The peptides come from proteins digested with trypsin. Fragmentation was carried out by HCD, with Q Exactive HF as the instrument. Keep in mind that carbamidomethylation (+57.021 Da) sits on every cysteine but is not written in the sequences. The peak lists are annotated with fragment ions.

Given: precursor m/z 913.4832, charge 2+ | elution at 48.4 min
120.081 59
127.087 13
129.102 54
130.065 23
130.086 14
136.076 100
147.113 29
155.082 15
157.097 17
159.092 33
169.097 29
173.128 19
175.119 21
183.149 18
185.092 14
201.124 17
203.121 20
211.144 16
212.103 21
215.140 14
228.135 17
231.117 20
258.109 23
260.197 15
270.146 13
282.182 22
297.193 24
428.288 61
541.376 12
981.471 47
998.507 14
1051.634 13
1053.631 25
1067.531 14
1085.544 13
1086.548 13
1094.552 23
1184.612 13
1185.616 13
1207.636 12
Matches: not identified